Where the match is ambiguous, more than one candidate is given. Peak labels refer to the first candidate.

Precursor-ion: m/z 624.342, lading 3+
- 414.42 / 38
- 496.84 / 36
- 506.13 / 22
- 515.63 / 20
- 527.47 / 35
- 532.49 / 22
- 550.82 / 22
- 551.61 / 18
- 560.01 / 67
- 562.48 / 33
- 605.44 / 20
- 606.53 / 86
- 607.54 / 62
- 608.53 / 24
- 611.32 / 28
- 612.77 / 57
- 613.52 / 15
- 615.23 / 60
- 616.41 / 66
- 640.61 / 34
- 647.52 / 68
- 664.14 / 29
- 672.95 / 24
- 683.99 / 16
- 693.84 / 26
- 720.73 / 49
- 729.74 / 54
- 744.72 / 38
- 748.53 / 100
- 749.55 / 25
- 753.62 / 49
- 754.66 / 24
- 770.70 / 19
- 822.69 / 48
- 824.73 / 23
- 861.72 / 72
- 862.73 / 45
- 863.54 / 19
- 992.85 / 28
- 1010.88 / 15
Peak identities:
y4+	532.49
y5+ +D	647.52
y6+ +T	748.53
y7+ +L	861.72
y10++ +ASV	560.01
y11++ +I	616.41
y12++ +L	672.95
y13++ +L	729.74
b5+	414.42
b6+ +L	527.47
b7+ +L	640.61
b8+ +I	753.62
b9+ +A	824.73
b11+ +SV	1010.88
b11++	506.13
b12++ +L	562.48
y9-H2O++	515.63
y12-H2O++	664.14
y6+ isotope	749.55
b8+ isotope	754.66
y7+ isotope	862.73
Putative peptide: GADAVLLIASVLTDDELR
Probability: 0.99
Other contenders: -
Theoretical neutral mass: 1870.0048 Da
Bond coverage: 9 of 17
Precursor neutral mass: 1870.004 Da
Order not shown by the fragments: G1-V5, S10-V11, D15-R18

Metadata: This sample is of Selaginella moellendorffii origin. Sample details: run type: fraction series; material: green tissue; extract: native protein extract, size exclusion chromatography; fraction: SEC fraction 26. Protease: trypsin. The instrument in this experiment was Orbitrap Fusion Lumos. Fragment tolerance: 0.5 m/z.